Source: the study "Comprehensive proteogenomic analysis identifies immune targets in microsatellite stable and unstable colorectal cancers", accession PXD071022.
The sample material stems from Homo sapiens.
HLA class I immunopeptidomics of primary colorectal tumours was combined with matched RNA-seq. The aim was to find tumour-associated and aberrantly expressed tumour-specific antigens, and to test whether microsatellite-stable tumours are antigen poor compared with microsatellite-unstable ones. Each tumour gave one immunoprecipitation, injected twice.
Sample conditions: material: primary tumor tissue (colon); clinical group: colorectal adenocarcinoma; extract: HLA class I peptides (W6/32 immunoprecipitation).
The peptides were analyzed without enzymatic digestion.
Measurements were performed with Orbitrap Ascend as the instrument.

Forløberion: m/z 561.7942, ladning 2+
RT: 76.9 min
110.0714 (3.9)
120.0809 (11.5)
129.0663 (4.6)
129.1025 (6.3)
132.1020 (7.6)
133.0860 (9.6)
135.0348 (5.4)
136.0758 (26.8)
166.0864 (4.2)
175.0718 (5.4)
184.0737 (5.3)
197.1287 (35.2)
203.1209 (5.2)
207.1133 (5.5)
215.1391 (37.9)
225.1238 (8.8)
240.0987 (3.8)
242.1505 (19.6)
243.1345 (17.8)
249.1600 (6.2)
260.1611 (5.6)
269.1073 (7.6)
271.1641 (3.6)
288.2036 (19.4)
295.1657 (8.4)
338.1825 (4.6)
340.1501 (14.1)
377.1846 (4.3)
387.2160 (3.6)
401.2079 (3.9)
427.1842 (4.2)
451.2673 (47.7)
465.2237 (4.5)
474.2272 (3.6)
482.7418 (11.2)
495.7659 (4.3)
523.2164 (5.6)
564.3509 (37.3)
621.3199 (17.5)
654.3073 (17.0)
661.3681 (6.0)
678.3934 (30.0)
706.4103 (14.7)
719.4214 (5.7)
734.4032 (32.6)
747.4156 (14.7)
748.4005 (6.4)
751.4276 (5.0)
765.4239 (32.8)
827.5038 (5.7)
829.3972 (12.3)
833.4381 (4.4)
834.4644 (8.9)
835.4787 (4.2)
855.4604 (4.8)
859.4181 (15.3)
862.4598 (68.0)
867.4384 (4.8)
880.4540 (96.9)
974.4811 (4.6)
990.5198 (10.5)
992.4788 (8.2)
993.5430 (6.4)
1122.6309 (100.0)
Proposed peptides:
1. ELDSNLYRI 0.99
Theoretical neutral mass: 1121.5717 Da
Error: +1.9 ppm
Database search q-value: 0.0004
Protein match: Myosin-9 (MYH9, P35579)
Protein positions: 748-756
Protein's organism: Homo sapiens
Order not fixed by the main ion series: none
Peaks accounted for:
m/z 132.1020: y1
m/z 136.0758: immonium Y
m/z 215.1391: a2
m/z 225.1238: b2-H2O
m/z 243.1345: b2
m/z 288.2036: y2
m/z 340.1501: b3-H2O
m/z 427.1842: b4-H2O
m/z 451.2673: y3
m/z 564.3509: y4
m/z 654.3073: b6-H2O
m/z 661.3681: y5-NH3
m/z 678.3934: y5
m/z 747.4156: y6-H2O
m/z 748.4005: y6-NH3
m/z 765.4239: y6
m/z 880.4540: y7
m/z 993.5430: y8